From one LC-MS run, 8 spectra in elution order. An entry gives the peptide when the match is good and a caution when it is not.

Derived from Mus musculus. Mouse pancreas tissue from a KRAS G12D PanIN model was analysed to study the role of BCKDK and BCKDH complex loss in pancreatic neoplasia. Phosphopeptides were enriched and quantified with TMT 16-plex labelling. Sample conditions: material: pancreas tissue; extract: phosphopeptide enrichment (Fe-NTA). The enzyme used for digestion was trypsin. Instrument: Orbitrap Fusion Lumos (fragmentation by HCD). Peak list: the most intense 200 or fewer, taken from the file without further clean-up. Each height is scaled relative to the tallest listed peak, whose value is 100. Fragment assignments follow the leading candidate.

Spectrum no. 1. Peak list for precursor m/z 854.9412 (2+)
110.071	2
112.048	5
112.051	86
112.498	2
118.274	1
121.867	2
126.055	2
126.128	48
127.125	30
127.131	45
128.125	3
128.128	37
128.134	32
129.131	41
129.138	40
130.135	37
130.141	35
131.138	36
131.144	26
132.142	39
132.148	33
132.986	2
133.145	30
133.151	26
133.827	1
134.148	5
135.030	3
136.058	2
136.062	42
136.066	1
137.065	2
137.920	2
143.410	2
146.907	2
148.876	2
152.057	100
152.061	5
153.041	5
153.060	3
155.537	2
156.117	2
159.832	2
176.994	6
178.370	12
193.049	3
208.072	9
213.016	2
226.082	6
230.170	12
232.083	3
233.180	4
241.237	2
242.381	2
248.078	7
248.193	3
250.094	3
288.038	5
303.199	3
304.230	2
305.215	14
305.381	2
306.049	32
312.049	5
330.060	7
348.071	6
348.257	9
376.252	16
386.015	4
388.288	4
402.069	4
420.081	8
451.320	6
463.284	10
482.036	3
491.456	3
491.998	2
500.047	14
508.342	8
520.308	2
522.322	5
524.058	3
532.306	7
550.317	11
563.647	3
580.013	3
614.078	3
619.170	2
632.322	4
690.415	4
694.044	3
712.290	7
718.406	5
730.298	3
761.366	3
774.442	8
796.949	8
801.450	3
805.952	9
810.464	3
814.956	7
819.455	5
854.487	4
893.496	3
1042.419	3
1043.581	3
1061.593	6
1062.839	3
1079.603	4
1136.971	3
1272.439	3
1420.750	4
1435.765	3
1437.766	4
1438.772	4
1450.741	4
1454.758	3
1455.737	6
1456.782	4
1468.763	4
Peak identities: y1 (451.320), y2 (508.342), b1 (376.252), b2 (463.284), b3 (550.317), b5 (718.406), b6 (819.455), y6-98 (893.496), y8-98 (1061.593), b3-18 (532.306), b6-18 (801.450), a1 (348.257), a3 (522.322), a5 (690.415), prec-98(2+) (805.952), intact tag (305.215), tag reporter (126.128), tag reporter (127.125), tag reporter (127.131), tag reporter (128.125), tag reporter (128.128), tag reporter (128.134), tag reporter (129.131), tag reporter (129.138), tag reporter (130.135), tag reporter (130.141), tag reporter (131.138), tag reporter (131.144), tag reporter (132.142), tag reporter (132.148), tag reporter (133.145), tag reporter (133.151), tag reporter (134.148)
Sequence: [TMTpro]-ASSPATSS[Phospho]QGK[TMTpro]
ID confidence: 40%
Lower-ranked matches: [TMTpro]-ASSPATS[Phospho]SQGK[TMTpro] 35%; [TMTpro]-ASSPAT[Phospho]SSQGK[TMTpro] 20%
These differ only in where the modification sits.

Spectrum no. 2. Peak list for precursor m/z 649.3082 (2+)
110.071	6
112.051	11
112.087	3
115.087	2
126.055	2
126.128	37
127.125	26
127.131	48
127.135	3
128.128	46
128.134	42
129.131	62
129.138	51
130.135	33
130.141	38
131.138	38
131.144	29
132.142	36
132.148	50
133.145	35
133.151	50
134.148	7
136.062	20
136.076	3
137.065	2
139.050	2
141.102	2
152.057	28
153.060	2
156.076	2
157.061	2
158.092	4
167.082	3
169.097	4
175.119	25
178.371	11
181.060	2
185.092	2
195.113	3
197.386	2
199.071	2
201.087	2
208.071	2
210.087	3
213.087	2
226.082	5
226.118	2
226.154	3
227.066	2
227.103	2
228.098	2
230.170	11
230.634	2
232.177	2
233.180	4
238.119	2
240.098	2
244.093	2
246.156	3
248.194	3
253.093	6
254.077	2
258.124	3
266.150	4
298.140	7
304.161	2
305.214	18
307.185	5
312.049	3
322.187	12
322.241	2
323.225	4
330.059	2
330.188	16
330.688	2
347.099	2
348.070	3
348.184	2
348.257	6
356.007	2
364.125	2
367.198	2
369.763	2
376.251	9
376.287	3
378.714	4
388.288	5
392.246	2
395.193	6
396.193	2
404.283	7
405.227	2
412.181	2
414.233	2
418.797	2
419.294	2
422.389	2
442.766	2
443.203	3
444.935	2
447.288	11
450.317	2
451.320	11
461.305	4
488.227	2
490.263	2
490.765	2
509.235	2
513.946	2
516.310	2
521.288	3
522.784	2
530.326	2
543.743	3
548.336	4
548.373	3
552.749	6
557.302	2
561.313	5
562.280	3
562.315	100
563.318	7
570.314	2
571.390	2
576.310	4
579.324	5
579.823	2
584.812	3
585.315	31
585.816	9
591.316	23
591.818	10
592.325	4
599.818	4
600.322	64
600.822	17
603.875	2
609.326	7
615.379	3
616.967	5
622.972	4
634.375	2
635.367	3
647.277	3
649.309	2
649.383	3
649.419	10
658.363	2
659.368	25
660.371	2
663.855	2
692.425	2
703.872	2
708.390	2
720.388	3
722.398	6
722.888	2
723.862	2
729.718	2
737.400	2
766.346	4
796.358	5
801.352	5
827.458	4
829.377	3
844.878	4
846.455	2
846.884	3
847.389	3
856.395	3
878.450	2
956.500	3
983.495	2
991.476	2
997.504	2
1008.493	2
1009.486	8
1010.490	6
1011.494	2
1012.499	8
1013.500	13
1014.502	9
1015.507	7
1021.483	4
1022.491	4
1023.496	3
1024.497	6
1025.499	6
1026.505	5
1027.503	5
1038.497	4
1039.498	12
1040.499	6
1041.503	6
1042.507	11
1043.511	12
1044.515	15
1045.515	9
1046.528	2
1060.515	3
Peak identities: y1 (175.119), y2 (322.187), b1 (404.283), b2 (461.305), b3 (548.336), b4 (635.367), b5 (722.398), y1-17 (158.092), y8-98 (796.358), b3-18 (530.326), b7-98 (878.450), a1 (376.287), prec-98(2+) (600.322), prec(2+) (649.309), R-17 immonium (112.087), intact tag (305.214), tag reporter (126.128), tag reporter (127.125), tag reporter (127.131), tag reporter (127.135), tag reporter (128.128), tag reporter (128.134), tag reporter (129.131), tag reporter (129.138), tag reporter (130.135), tag reporter (130.141), tag reporter (131.138), tag reporter (131.144), tag reporter (132.142), tag reporter (132.148), tag reporter (133.145), tag reporter (133.151), tag reporter (134.148), prec-98(2+)+i (600.822)
Sequence: [TMTpro]-VGSSSSS[Phospho]FR
ID confidence: 65%
Lower-ranked matches: [TMTpro]-VGSSSS[Phospho]SFR 25%; [TMTpro]-VGSSS[Phospho]SSFR 5%
These differ only in where the modification sits.

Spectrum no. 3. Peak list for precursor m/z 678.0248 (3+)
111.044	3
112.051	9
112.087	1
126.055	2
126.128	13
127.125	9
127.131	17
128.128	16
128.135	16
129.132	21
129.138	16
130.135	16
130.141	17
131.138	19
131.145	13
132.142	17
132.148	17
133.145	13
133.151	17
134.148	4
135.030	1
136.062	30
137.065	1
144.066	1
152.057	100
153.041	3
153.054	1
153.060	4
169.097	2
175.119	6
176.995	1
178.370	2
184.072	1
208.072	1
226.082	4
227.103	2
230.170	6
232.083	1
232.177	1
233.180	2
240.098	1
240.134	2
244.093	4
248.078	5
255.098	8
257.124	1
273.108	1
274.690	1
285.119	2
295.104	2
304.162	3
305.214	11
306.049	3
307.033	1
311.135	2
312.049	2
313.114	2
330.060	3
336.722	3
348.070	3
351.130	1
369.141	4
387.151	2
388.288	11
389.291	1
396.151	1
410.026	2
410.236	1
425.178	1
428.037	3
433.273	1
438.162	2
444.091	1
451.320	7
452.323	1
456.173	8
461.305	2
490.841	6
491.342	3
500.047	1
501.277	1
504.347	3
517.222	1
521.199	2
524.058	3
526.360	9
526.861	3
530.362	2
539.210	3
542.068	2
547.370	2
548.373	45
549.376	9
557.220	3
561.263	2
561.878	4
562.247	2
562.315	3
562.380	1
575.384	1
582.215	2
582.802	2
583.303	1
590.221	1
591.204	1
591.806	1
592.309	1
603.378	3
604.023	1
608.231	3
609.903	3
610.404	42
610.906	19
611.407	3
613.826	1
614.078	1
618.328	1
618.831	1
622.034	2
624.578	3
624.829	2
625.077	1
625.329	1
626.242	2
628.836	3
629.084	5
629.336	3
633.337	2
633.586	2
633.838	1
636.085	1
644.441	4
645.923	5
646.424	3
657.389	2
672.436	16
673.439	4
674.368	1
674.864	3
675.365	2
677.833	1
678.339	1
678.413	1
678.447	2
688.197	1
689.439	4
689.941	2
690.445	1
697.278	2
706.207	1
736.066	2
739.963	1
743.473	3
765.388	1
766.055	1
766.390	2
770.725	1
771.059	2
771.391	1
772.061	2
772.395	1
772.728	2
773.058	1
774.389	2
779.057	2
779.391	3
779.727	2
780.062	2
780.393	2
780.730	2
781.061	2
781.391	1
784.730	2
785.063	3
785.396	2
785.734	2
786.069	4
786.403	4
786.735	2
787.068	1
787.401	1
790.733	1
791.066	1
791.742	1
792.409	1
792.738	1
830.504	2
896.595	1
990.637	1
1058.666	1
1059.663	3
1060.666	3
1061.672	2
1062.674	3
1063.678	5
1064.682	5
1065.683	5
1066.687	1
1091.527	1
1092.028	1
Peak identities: y1 (451.320), y2 (548.373), y2(2+) (274.690), y3(2+) (490.841), y4(2+) (526.360), y5(2+) (561.878), y6(2+) (610.404), y7(2+) (645.923), y8(2+) (689.439), y9(2+) (739.963), b1 (144.066), b2 (273.108), b3 (387.151), y2-18 (530.362), b2-18 (255.098), b3-18 (369.141), b4-98 (456.173), b5-98 (557.220), APA internal (240.134), AAK[TMTpro] internal (575.384), PAAK[TMTpro] internal (672.436), intact tag (305.214), tag reporter (126.128), tag reporter (127.125), tag reporter (127.131), tag reporter (128.128), tag reporter (128.135), tag reporter (129.132), tag reporter (129.138), tag reporter (130.135), tag reporter (130.141), tag reporter (131.138), tag reporter (131.145), tag reporter (132.142), tag reporter (132.148), tag reporter (133.145), tag reporter (133.151), tag reporter (134.148), y1+i (452.323), y3(2+)+i (491.342), y4(2+)+i (526.861), y2+i (549.376), y5(2+)+i (562.380), y6(2+)+i (610.906), y6(2+)+2i (611.407), y7(2+)+i (646.424), PAAK[TMTpro] internal+i (673.439), y8(2+)+i (689.941), y8(2+)+2i (690.445)
Sequence: [Acetyl]-TENS[Phospho]TSAPAAK[TMTpro]PK[TMTpro]
ID confidence: 85%
Lower-ranked matches: [Acetyl]-T[Phospho]ENSTSAPAAK[TMTpro]PK[TMTpro] 10%
These differ only in where the modification sits.

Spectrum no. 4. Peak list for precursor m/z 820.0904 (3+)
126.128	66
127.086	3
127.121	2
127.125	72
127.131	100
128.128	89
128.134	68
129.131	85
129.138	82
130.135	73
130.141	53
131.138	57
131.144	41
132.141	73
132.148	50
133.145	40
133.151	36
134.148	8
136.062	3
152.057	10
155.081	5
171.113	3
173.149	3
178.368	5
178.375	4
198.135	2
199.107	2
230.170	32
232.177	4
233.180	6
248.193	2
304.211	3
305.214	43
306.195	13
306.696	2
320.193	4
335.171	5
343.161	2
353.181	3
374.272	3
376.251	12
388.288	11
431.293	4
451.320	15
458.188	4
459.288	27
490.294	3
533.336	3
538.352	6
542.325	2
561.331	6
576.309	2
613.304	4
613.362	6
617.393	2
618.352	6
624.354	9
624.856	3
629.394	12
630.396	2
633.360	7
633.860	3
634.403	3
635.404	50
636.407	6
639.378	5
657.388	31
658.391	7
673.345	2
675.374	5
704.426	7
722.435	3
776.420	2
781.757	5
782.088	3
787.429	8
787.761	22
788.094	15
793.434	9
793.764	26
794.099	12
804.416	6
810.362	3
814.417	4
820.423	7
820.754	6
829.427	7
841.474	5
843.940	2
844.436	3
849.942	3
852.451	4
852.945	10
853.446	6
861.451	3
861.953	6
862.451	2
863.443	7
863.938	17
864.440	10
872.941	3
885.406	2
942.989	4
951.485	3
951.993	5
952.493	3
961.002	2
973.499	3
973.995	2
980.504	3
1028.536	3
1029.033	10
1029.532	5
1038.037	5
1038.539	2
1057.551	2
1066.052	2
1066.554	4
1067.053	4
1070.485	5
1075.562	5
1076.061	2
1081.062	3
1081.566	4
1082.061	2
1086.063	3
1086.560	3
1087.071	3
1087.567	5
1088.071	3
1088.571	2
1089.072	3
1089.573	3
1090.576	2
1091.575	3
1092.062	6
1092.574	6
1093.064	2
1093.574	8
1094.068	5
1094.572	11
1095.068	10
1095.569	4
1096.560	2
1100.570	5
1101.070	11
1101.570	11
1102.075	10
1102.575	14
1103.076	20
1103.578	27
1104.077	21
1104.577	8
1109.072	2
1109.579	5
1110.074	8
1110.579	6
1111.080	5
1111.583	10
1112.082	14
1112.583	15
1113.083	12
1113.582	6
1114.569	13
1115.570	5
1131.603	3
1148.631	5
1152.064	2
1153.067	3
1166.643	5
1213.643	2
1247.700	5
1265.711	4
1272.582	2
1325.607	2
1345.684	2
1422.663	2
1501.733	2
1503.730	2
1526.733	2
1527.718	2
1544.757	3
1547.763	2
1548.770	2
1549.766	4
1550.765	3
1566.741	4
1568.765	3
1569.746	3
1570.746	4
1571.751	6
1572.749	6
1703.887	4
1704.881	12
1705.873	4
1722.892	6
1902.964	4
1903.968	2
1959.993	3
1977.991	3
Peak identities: y1 (451.320), y2 (538.352), y3 (635.404), y4 (722.435), y9 (1166.643), y10 (1265.711), y10(2+) (633.360), b2 (459.288), b4 (657.388), b6 (841.474), y3-18 (617.393), y4-18 (704.426), y9-18 (1148.631), y10-18 (1247.700), y10-18(2+) (624.354), y15-98 (1703.887), y15-98(2+) (852.451), b4-18 (639.378), b16-98(2+) (863.443), a1 (374.272), a2 (431.293), a4 (629.394), prec-98(3+) (787.429), prec-17(3+) (814.417), TPSG internal (343.161), GPTP internal (353.181), intact tag (305.214), tag reporter (126.128), tag reporter (127.121), tag reporter (127.125), tag reporter (127.131), tag reporter (128.128), tag reporter (128.134), tag reporter (129.131), tag reporter (129.138), tag reporter (130.135), tag reporter (130.141), tag reporter (131.138), tag reporter (131.144), tag reporter (132.141), tag reporter (132.148), tag reporter (133.145), tag reporter (133.151), tag reporter (134.148), y10-18(2+)+i (624.856), a4+i (630.396), y10(2+)+i (633.860), y3+i (636.407), b4+i (658.391), prec-98(3+)+i (787.761), prec-98(3+)+2i (788.094)
Sequence: [TMTpro]-PGPTPSGT[Phospho]NVGSSGRSPSK[TMTpro]
ID confidence: 60%
Lower-ranked matches: [TMTpro]-PGPTPS[Phospho]GTNVGSSGRSPSK[TMTpro] 25%; [TMTpro]-PGPTPSGTNVGSSGRS[Phospho]PSK[TMTpro] 5%
These differ only in where the modification sits.

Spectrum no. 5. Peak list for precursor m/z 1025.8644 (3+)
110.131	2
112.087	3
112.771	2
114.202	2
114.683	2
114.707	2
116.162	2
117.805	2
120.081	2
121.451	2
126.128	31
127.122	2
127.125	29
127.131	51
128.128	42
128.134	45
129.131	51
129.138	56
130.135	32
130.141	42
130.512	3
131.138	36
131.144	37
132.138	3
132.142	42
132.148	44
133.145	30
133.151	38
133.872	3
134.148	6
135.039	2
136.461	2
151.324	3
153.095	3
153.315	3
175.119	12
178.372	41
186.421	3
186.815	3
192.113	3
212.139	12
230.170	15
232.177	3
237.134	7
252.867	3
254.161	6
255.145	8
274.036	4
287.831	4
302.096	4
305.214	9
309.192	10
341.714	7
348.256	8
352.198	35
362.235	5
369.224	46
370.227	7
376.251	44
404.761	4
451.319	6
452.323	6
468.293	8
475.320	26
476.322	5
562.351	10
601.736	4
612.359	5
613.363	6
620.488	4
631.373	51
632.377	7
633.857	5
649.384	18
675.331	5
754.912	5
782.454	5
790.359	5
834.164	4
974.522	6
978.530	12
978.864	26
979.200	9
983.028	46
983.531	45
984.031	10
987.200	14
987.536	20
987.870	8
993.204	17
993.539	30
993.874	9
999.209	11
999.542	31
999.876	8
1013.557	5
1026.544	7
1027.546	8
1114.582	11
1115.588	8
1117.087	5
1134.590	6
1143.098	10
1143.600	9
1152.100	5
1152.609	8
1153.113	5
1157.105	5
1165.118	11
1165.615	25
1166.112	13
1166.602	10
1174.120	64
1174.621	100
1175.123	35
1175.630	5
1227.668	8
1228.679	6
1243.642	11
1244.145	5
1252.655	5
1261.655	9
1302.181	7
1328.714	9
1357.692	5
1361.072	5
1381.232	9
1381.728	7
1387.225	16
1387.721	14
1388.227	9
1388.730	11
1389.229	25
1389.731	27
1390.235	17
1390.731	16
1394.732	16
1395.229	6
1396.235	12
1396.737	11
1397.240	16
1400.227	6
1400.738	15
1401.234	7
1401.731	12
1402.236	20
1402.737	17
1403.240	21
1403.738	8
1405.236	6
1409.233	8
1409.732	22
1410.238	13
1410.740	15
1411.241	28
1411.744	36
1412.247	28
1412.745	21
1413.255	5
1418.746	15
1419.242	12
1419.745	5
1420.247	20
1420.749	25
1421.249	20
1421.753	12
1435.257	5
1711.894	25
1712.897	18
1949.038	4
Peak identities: y1 (175.119), y3 (369.224), y4 (468.293), y7 (782.454), y10 (1027.546), y11 (1114.582), y12 (1227.668), y13 (1328.714), y18 (1711.894), y20(2+) (983.028), b1 (376.251), b2 (475.320), b3 (562.351), b4 (649.384), y2-18 (254.161), y2-17 (255.145), y3-17 (352.198), y20-17(2+) (974.522), y24-98(2+) (1165.118), b4-18 (631.373), b8-98 (1013.557), b10-98(2+) (633.857), a1 (348.256), prec-98(3+) (993.204), R-17 immonium (112.087), intact tag (305.214), tag reporter (126.128), tag reporter (127.122), tag reporter (127.125), tag reporter (127.131), tag reporter (128.128), tag reporter (128.134), tag reporter (129.131), tag reporter (129.138), tag reporter (130.135), tag reporter (130.141), tag reporter (131.138), tag reporter (131.144), tag reporter (132.138), tag reporter (132.142), tag reporter (132.148), tag reporter (133.145), tag reporter (133.151), tag reporter (134.148), y3+i (370.227), b2+i (476.322), b4-18+i (632.377), y20(2+)+i (983.531), y20(2+)+2i (984.031), prec-98(3+)+i (993.539), prec-98(3+)+2i (993.874), y11+i (1115.588), y24-98(2+)+i (1165.615), y24-98(2+)+2i (1166.112), y12+i (1228.679), y18+i (1712.897)
Sequence: [TMTpro]-AVSSPPTS[Phospho]PRPGSAATISSSASNIVPPR
ID confidence: 80%
Lower-ranked matches: [TMTpro]-AVSS[Phospho]PPTSPRPGSAATISSSASNIVPPR 15%
These differ only in where the modification sits.

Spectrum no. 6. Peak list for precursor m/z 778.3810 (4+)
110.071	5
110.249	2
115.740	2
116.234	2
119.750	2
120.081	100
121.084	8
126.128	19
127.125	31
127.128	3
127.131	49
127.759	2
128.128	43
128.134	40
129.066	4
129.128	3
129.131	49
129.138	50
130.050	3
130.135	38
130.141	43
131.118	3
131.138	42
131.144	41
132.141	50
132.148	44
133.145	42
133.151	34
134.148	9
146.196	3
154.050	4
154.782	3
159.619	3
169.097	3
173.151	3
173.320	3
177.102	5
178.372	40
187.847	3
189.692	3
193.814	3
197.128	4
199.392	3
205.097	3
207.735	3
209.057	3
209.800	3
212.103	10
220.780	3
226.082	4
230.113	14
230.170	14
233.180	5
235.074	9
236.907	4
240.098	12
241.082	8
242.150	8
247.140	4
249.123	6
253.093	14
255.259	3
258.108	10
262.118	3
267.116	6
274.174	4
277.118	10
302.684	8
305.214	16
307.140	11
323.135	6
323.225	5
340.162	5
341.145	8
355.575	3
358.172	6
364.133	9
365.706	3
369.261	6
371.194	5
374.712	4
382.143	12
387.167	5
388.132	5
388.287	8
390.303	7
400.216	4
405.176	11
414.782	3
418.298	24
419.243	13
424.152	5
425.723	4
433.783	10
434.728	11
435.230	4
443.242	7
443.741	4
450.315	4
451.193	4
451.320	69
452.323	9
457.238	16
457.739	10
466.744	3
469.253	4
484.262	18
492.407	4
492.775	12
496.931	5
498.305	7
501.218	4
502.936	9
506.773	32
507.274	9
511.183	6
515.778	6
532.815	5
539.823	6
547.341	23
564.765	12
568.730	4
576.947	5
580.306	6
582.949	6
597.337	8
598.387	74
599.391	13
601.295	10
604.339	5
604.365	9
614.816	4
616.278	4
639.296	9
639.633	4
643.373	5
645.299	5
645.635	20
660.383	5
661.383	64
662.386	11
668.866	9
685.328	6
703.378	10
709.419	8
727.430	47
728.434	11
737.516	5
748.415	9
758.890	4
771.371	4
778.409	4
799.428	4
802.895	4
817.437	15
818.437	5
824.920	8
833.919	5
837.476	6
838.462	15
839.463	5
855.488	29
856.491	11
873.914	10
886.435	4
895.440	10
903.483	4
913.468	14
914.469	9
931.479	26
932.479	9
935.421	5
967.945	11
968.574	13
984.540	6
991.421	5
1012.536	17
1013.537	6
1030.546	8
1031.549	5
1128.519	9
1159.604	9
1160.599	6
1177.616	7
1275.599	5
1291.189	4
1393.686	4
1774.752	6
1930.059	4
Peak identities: y1 (451.320), y2 (598.387), y3 (727.430), y4 (855.488), y5 (968.574), b1 (418.298), b2 (547.341), b3 (604.365), b4 (661.383), b5 (748.415), b8 (1128.519), b9 (1275.599), y3-18 (709.419), y4-18 (837.476), y4-17 (838.462), y4-18(2+) (419.243), b4-18 (643.373), b6-98 (817.437), b7-98 (931.479), b8-98 (1030.546), b9-98 (1177.616), a1 (390.303), QT-18 internal (212.103), QT internal (230.113), SM[Oxidation] internal (235.074), EQ-18 internal (240.098), QI internal (242.150), FE-28 internal (249.123), EQ internal (258.108), FE internal (277.118), QTQ-18 internal (340.162), QTQ internal (358.172), FSM[Oxidation]-18 internal (364.133), IQE internal (371.194), FSM[Oxidation] internal (382.143), FEQ-18 internal (387.167), FEQ internal (405.176), M[Oxidation]FE internal (424.152), SM[Oxidation]FE internal (511.183), F immonium (120.081), intact tag (305.214), tag reporter (126.128), tag reporter (127.125), tag reporter (127.128), tag reporter (127.131), tag reporter (128.128), tag reporter (128.134), tag reporter (129.128), tag reporter (129.131), tag reporter (129.138), tag reporter (130.135), tag reporter (130.141), tag reporter (131.138), tag reporter (131.144), tag reporter (132.141), tag reporter (132.148), tag reporter (133.145), tag reporter (133.151), tag reporter (134.148), F immonium+i (121.084), y1+i (452.323), y2+i (599.391), b4+i (662.386), y3+i (728.434), b6-98+i (818.437), y4-17+i (839.463), y4+i (856.491), b7-98+i (932.479), b8-98+i (1031.549)
Sequence: [TMTpro]-IEGGSS[Phospho]NVFSM[Oxidation]FEQTQIQEFK[TMTpro]
ID confidence: 98%
Lower-ranked matches: nothing close

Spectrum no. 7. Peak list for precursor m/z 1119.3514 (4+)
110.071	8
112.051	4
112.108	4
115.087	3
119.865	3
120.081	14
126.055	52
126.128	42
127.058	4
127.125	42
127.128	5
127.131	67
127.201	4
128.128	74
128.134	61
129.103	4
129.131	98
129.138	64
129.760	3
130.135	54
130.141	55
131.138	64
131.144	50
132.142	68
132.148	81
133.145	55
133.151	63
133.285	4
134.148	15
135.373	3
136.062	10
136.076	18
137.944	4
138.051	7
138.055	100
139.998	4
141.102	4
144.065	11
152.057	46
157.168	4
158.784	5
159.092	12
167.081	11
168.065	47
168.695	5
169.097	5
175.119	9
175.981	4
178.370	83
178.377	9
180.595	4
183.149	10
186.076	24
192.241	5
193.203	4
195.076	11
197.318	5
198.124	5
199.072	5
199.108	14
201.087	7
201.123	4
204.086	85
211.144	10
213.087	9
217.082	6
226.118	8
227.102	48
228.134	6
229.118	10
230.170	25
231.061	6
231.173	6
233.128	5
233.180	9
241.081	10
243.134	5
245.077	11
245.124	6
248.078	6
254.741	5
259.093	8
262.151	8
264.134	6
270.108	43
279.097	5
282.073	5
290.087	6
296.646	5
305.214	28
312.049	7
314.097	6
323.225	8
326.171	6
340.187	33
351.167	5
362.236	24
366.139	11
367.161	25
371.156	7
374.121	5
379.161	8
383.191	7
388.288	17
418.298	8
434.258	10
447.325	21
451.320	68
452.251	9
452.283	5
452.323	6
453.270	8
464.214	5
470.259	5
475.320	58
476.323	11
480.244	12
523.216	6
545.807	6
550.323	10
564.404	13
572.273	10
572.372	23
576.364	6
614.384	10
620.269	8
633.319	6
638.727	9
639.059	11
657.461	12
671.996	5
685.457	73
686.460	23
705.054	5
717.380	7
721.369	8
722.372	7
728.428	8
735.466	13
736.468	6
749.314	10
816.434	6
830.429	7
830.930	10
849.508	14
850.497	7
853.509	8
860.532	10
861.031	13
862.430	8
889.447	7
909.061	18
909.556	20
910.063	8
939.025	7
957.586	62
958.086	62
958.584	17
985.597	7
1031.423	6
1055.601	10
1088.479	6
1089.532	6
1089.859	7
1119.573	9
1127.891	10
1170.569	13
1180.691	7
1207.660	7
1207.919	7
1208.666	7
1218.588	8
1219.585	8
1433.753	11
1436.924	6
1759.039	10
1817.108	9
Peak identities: y1 (451.320), y2 (564.404), y4 (735.466), y5 (849.508), y10(2+) (860.532), y11 (1817.108), y11(2+) (909.061), y12(2+) (957.586), y12(3+) (638.727), b1 (362.236), b2 (475.320), b3 (572.372), b4 (685.457), b8 (1055.601), a2 (447.325), a4 (657.461), PGD internal (270.108), DPL internal (326.171), PEL internal (340.187), PGDP internal (367.161), PTGD internal (371.156), LPGD internal (383.191), PELL internal (453.270), PGDPL internal (480.244), PELLP internal (550.323), PPPK[TMTpro]E internal (853.509), PK[TMTpro]EVIN internal (985.597), intact tag (305.214), tag reporter (126.128), tag reporter (127.125), tag reporter (127.128), tag reporter (127.131), tag reporter (128.128), tag reporter (128.134), tag reporter (129.131), tag reporter (129.138), tag reporter (130.135), tag reporter (130.141), tag reporter (131.138), tag reporter (131.144), tag reporter (132.142), tag reporter (132.148), tag reporter (133.145), tag reporter (133.151), tag reporter (134.148), y1+i (452.323), b2+i (476.323), y12(3+)+i (639.059), b4+i (686.460), y4+i (736.468), y10(2+)+i (861.031), y11(2+)+i (909.556), y11(2+)+2i (910.063), y12(2+)+i (958.086), y12(2+)+2i (958.584)
Sequence: [TMTpro]-GIPLPTGDT[Phospho]S[Phospho]PEPELLPGDPLPPPK[TMTpro]EVINGNIK[TMTpro]
ID confidence: 65%
Lower-ranked matches: [TMTpro]-GIPLPT[Phospho]GDTS[Phospho]PEPELLPGDPLPPPK[TMTpro]EVINGNIK[TMTpro] 20%
These differ only in where the modification sits.

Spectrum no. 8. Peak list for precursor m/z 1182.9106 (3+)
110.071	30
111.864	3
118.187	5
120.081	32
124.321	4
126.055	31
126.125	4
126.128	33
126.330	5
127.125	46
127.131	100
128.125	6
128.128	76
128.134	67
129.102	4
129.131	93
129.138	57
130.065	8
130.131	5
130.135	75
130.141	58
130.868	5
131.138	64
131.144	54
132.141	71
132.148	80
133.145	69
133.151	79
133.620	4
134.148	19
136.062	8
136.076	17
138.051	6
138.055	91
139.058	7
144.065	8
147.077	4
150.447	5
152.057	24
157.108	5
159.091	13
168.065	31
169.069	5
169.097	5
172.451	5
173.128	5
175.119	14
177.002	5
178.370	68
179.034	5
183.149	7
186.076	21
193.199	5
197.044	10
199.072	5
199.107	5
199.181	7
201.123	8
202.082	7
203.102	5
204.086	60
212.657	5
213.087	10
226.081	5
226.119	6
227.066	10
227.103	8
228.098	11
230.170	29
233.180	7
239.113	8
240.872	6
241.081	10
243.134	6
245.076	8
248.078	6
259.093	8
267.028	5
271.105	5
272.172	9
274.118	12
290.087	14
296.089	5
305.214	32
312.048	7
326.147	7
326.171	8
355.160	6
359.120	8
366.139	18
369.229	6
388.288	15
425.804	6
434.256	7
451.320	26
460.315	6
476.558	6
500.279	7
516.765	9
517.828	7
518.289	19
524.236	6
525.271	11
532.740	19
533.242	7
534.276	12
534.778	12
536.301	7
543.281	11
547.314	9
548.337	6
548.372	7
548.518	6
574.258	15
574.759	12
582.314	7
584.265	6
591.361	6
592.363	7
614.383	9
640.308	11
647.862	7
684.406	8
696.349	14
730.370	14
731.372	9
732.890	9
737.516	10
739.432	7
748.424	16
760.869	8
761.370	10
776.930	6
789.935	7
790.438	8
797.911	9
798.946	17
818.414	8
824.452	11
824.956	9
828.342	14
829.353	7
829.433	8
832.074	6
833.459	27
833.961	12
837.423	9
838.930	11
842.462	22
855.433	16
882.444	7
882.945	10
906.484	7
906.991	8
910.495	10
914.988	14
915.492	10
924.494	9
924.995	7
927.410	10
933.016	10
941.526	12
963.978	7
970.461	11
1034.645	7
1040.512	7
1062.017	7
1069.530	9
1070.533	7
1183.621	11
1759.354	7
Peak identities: y5 (855.433), y6 (970.461), y7 (1069.530), b5 (828.342), b6 (927.410), b7(2+) (532.740), b10(2+) (696.349), b11(2+) (760.869), y5-18 (837.423), b3-98 (518.289), b5-98 (730.370), b6-98 (829.433), b8-98(2+) (534.276), b8-18(2+) (574.258), H immonium (110.071), intact tag (305.214), tag reporter (126.125), tag reporter (126.128), tag reporter (127.125), tag reporter (127.131), tag reporter (128.125), tag reporter (128.128), tag reporter (128.134), tag reporter (129.131), tag reporter (129.138), tag reporter (130.131), tag reporter (130.135), tag reporter (130.141), tag reporter (131.138), tag reporter (131.144), tag reporter (132.141), tag reporter (132.148), tag reporter (133.145), tag reporter (133.151), tag reporter (134.148), b7(2+)+i (533.242), b8-98(2+)+i (534.778), b8-18(2+)+i (574.759), b5-98+i (731.372), b11(2+)+i (761.370), y7+i (1070.533)
Sequence: [TMTpro]-GSS[Phospho]PDVHTLLEITEESDAVLVDK[TMTpro]SDSD
ID confidence: 75%
Lower-ranked matches: [TMTpro]-GS[Phospho]SPDVHTLLEITEESDAVLVDK[TMTpro]SDSD 15%
These differ only in where the modification sits.